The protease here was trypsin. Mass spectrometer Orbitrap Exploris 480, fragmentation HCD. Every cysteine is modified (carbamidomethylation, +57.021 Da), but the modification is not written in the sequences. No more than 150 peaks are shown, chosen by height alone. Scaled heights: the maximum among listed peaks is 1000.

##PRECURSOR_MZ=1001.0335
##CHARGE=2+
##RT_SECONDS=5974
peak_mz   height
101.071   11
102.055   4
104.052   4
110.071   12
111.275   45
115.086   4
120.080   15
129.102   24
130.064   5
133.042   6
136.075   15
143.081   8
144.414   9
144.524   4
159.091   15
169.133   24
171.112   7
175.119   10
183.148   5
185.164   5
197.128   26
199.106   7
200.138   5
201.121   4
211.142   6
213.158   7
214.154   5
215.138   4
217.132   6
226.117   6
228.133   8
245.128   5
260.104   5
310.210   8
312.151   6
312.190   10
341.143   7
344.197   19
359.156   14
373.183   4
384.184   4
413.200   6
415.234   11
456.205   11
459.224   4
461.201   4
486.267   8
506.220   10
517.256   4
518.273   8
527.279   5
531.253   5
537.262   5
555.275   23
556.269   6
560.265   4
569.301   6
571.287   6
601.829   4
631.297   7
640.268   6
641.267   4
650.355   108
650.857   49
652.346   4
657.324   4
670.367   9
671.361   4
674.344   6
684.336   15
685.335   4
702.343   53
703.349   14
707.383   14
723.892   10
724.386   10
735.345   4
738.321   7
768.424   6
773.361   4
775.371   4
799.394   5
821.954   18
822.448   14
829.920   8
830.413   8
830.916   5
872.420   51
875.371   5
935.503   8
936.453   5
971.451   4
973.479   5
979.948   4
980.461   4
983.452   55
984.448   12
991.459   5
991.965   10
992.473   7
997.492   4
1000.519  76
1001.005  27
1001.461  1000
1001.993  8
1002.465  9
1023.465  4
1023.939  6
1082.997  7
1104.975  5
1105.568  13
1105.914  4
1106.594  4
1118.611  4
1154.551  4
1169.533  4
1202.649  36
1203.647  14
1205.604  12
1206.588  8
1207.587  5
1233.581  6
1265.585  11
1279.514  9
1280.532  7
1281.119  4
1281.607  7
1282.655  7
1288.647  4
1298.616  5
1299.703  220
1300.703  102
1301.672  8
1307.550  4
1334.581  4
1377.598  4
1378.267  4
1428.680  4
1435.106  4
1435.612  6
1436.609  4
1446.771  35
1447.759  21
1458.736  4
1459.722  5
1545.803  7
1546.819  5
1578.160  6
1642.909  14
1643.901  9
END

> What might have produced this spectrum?
AATDPVFPPGIIDAYGIQR
Conf.: 90%

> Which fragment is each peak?
1299.70 = y12; 650.36 = y12++; 1300.70 = y12 iso1; 702.34 = b7; 650.86 = y12++ iso1; 1202.65 = y11; 1446.77 = y13; 197.13 = internal PV; 169.13 = internal PV-CO; 555.28 = b6; 344.20 = internal PVF; 821.95 = y15++; 136.08 = imm(Y); 120.08 = imm(F); 684.34 = b7-H2O; 822.45 = y15++ iso1; 703.35 = b7 iso1; 707.38 = y6; 1203.65 = y11 iso1; 359.16 = b4; 1642.91 = y15; 101.07 = imm(Q); 456.21 = b5; 723.89 = y13++; 175.12 = y1; 1643.90 = y15 iso1; 143.08 = b2; 935.50 = y8; 341.14 = b4-H2O; 171.11 = internal GI; 217.13 = internal FP-CO; 413.20 = internal TDPV; 226.12 = b3-H2O; 799.39 = b8; 537.26 = b6-H2O; 527.28 = a6; 245.13 = internal FP; 685.34 = b7-H2O iso1; 115.09 = a2; 601.83 = y11++; 459.22 = internal DPVF

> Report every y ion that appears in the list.
y1, y6, y8, y11, y12, y13 and y15.

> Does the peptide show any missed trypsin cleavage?
Zero.

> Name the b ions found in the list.
b2, b4, b5, b6, b7 and b8.

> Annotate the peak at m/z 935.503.
You are looking at y8 at m/z 935.503, which corresponds to the last 8 residues (IDAYGIQR), charge 1+.